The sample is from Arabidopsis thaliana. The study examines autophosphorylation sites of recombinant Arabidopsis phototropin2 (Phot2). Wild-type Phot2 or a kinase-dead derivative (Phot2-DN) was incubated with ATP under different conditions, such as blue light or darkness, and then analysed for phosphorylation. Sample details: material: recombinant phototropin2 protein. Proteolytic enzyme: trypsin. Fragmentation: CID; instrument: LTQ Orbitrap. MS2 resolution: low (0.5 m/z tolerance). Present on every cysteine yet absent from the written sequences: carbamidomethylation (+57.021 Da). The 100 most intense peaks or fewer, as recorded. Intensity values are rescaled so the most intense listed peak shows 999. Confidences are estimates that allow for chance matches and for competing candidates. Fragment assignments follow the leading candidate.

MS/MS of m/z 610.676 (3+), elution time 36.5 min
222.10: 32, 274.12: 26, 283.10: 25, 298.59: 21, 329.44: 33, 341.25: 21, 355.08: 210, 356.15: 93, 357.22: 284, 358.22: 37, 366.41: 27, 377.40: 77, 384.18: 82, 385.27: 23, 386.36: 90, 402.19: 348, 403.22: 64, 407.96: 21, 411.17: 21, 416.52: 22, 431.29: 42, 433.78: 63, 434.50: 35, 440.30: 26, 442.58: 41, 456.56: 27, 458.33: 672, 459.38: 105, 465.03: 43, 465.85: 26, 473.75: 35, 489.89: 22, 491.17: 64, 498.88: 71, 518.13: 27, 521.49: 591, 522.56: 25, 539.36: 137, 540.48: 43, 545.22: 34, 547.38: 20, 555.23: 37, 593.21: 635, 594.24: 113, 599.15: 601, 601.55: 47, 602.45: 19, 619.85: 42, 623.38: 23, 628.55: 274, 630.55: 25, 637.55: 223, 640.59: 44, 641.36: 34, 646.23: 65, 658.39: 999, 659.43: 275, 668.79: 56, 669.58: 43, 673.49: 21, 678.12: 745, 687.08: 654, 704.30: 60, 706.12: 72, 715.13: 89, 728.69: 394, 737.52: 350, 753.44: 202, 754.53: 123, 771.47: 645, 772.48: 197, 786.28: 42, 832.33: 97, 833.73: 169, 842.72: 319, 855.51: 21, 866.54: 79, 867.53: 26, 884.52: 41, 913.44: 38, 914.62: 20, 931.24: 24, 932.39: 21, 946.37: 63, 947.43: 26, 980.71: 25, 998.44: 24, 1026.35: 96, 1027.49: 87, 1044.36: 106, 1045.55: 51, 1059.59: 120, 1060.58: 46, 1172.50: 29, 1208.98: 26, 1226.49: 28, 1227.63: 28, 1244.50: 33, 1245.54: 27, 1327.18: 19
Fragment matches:
283.10: b3-18
357.22: y3
358.22: y3 iso1
384.18: b4-18
385.27: b4-18 iso1
386.36: y7(2+)
402.19: b4
403.22: b4 iso1
440.30: y4-18
458.33: y4
459.38: y4 iso1
473.75: b8(2+)
521.49: b9-18(2+)
539.36: y5-18
540.48: y5-18 iso1
593.21: y10(2+)
628.55: b11-18(2+)
637.55: b11(2+)
646.23: b6
658.39: y6
659.43: y6 iso1
678.12: b12-18(2+)
687.08: b12(2+)
715.13: y12(2+)
737.52: b13(2+)
753.44: y7-18
754.53: y7-18 iso1
771.47: y7
772.48: y7 iso1
832.33: b7
833.73: b15-18(2+)
842.72: b15(2+)
884.52: y8
946.37: b8
947.43: b8 iso1
1059.59: b9
1060.58: b9 iso1
1172.50: b10
ID: KDGTPFWNLLTVTPIK, 0.99
Chemical formula: C87H136N20O23
Theoretical neutral mass: 1829.0087 Da
Neutral mass: 1829.006 Da